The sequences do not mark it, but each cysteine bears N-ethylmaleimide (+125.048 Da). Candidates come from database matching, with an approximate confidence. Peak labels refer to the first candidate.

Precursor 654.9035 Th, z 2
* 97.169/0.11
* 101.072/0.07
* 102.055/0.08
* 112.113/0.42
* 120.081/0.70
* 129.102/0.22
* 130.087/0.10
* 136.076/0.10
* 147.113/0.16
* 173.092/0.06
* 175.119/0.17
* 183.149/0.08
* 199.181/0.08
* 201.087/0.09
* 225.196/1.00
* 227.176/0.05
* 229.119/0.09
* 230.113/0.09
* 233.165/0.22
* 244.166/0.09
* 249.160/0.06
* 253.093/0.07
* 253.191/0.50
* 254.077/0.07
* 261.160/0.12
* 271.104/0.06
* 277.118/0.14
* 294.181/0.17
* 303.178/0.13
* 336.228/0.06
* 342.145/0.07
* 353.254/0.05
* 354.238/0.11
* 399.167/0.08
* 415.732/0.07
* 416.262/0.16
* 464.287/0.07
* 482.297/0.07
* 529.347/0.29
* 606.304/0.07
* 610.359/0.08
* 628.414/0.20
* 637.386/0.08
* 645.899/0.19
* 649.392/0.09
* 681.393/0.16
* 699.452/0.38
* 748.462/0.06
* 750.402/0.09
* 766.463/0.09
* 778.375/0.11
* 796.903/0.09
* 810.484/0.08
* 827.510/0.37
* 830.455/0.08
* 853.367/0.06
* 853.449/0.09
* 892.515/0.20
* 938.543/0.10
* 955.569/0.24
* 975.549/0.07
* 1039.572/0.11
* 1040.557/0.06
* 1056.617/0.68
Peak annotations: y1 +R (175.119), y2 +Q (303.178), y3 +L (416.262), y4 +L (529.347), y5 +V (628.414), y6 +A (699.452), y7 +Q (827.510), y8 +Q (955.569), y9 +T (1056.617), b2 +(+26)-LL (253.191), b3 +T (354.238), b4 +Q (482.297), b5 +Q (610.359), b6 +A (681.393), y7-NH3 (810.484), y8-NH3 (938.543), b3-H2O (336.228), b4-H2O (464.287), a1 (112.113), a2 (225.196), prec-H2O++ (645.899), internal LL-CO (199.181), internal LL (227.176), internal TQ (230.113), imm Q (101.072)
Plausible peptides:
1. (+26)-LLTQQAVLLQR | 85%
Mods: an acetaldehyde adduct on the N-terminus
Calculated monoisotopic mass: 1307.7925 Da
Precursor error: -0.1 ppm
Share of listed intensity explained: 57%
Backbone bonds with an ion: 9 of 10
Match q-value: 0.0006
Protein: Protein clueless (clu, A1ZAB5)
Location: 1321-1331
Observed mass: 1307.792 Da
Residues whose order the peaks leave open: L1-L2

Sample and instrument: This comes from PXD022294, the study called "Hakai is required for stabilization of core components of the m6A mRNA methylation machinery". Biological source: Drosophila melanogaster. Sample details: strain: S2R+; material: cells; genotype: control knockdown (lacZ dsRNA). Peptides were generated by digestion with trypsin. Recorded with HCD fragmentation (instrument: Q Exactive Plus).